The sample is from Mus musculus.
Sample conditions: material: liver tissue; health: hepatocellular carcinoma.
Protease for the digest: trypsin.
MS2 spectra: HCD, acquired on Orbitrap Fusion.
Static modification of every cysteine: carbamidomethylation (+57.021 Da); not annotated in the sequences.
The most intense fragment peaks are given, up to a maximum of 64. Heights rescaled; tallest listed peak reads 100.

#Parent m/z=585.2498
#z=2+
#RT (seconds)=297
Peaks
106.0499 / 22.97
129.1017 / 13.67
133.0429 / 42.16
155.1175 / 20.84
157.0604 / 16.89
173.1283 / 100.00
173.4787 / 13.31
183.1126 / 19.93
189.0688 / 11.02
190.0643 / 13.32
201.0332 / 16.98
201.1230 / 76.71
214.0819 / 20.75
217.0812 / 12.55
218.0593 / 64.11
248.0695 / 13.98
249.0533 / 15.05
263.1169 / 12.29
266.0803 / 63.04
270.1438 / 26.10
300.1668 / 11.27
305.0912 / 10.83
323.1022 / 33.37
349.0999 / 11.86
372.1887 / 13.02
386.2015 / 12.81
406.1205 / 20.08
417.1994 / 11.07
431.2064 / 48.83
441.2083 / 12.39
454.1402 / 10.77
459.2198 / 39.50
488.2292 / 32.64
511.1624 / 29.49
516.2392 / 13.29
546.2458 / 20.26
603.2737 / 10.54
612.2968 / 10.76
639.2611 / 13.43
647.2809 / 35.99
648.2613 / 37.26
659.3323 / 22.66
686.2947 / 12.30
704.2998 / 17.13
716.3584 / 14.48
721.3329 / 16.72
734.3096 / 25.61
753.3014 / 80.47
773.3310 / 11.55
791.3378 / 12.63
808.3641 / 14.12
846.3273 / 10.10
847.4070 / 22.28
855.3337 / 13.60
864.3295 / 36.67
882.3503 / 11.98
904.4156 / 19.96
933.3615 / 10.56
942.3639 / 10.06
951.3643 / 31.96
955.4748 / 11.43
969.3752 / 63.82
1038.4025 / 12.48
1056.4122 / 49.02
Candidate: LSSEK(+114.04)GMGCS
Reliability: very strong
Mods: a diglycine remnant of ubiquitin on K5
Calculated monoisotopic mass: 1168.4853 Da
Cleavages seen: 9 of 9
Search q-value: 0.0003
Organism: Mus musculus
Neutral mass: 1168.485 Da
Residues the ladder does not order: none
Assigned peaks:
106.0499  y1
266.0803  y2
323.1022  y3
454.1402  y4
511.1624  y5
753.3014  y6
882.3503  y7
969.3752  y8
1056.4122  y9
201.1230  b2
417.1994  b4
659.3323  b5
716.3584  b6
847.4070  b7
904.4156  b8
248.0695  y2-H2O
305.0912  y3-H2O
864.3295  y7-H2O
951.3643  y8-H2O
1038.4025  y9-H2O
183.1126  b2-H2O
270.1438  b3-H2O
173.1283  a2
189.0688  int GM
190.0643  int GC-CO
217.0812  int SE
218.0593  int GC
300.1668  int K(+114.04)G
349.0999  int MGC
372.1887  int EK(+114.04)
406.1205  int GMGC
431.2064  int K(+114.04)GM
441.2083  int SEK(+114.04)-H2O
459.2198  int SEK(+114.04)
488.2292  int K(+114.04)GMG
516.2392  int SEK(+114.04)G
133.0429  immonium C(cam)